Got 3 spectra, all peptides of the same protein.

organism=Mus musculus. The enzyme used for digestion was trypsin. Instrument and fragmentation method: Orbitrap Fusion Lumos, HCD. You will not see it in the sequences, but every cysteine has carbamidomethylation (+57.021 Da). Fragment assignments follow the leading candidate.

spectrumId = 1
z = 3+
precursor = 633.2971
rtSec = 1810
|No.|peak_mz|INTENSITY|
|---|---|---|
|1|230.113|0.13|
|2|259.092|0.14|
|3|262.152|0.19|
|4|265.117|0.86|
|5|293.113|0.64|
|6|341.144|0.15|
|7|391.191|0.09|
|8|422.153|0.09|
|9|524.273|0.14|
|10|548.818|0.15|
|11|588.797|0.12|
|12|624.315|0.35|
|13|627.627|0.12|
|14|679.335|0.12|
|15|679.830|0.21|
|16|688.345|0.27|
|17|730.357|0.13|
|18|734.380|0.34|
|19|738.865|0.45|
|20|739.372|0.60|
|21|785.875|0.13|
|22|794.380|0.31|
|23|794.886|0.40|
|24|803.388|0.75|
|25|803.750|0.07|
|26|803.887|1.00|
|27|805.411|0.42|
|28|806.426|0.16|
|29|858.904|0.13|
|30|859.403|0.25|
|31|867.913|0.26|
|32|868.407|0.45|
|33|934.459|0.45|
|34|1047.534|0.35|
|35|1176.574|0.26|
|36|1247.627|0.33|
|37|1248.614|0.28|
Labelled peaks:
803.89,y14²⁺ iso1
265.12,a2
803.39,y14²⁺
293.11,b2
739.37,y13²⁺ iso1
868.41,y15²⁺ iso1
738.87,y13²⁺
934.46,y8
805.41,y7
794.89,y14-NH3²⁺
1047.53,y9
624.32,y11²⁺
734.38,y6
1247.63,y11
794.38,y14-H2O²⁺
688.35,y12²⁺
867.91,y15²⁺
1176.57,y10
859.40,y15-NH3²⁺
679.83,y12-NH3²⁺
262.15,y2
524.27,y9²⁺
259.09,internal-EE
230.11,internal-TQ
730.36,y13-NH3²⁺
858.90,y15-H2O²⁺
679.34,y12-H2O²⁺
627.63,precursor-NH3³⁺
588.80,y10²⁺
391.19,y3
422.15,b3
Best match: YEETQAELEASQKESR
How sure: 0.99

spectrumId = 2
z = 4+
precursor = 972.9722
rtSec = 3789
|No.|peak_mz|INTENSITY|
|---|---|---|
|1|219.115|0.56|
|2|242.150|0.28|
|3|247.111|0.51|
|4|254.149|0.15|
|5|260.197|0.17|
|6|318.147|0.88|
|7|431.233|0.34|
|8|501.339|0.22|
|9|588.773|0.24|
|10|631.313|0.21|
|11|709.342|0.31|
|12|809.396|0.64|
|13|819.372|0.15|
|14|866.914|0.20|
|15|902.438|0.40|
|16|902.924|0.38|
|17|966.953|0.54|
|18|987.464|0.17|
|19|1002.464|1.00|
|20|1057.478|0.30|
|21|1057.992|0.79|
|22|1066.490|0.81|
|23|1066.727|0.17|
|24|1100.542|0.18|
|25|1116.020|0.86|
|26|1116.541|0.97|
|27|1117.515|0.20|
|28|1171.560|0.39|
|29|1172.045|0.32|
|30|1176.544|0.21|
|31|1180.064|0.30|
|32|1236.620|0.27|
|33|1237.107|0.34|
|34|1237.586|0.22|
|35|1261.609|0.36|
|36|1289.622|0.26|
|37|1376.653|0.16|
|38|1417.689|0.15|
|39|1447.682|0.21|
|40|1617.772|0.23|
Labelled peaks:
1002.46,y18²⁺
318.15,b3
1116.02,y20²⁺
1066.49,y19²⁺
1057.99,y19-NH3²⁺
809.40,y14²⁺
219.12,a2
966.95,y17²⁺
247.11,b2
902.44,y16²⁺
1171.56,y21-NH3²⁺
1261.61,y10
431.23,b4
709.34,b12²⁺
1057.48,y19-H2O²⁺
1180.06,y21²⁺
242.15,internal-LQ
1236.62,y22²⁺
1289.62,b11
588.77,b10²⁺
1617.77,y14
501.34,y4
1447.68,y12
1176.54,b10
631.31,y10²⁺
866.91,y15²⁺
260.20,y2
1376.65,y11
1417.69,b12
254.15,b3-CH4SO
819.37,b7
Best match: M(+15.99)VALMQEKNDLQLQVQAEADGLADAEERCDQLIK
How sure: 0.99

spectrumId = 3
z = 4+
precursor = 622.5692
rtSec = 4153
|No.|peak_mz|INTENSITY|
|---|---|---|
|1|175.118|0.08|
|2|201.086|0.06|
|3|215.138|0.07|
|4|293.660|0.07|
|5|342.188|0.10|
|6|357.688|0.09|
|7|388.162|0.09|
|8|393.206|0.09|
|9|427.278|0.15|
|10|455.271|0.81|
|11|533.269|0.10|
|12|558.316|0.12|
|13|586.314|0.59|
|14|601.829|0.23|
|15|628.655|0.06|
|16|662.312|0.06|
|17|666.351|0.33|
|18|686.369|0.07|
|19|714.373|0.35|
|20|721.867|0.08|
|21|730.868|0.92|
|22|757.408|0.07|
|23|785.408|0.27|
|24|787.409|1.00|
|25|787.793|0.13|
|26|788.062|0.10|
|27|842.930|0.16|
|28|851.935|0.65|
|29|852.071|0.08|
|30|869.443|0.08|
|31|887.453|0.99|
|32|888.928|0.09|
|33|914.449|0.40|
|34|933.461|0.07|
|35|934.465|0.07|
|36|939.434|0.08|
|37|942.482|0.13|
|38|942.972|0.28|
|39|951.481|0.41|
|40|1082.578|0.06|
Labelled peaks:
787.41,y13²⁺
887.45,y15²⁺
730.87,y12²⁺
455.27,b4
851.94,y14²⁺
586.31,b5
951.48,y16²⁺
914.45,b8
714.37,b6
666.35,y11²⁺
942.97,y16-NH3²⁺
785.41,b7
601.83,y10²⁺
842.93,y14-H2O²⁺
427.28,a4
942.48,y16-H2O²⁺
558.32,a5
342.19,b3
533.27,y4
393.21,b7²⁺
357.69,b6²⁺
175.12,y1
721.87,y12-H2O²⁺
934.47,y8 iso1
933.46,y8
293.66,b5²⁺
757.41,a7
662.31,y5
201.09,internal-AE
Best match: RANLMQAEIEELRASLEQTER
How sure: 0.99

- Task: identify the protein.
  Myosin-4 (Myh4, Q5SX39).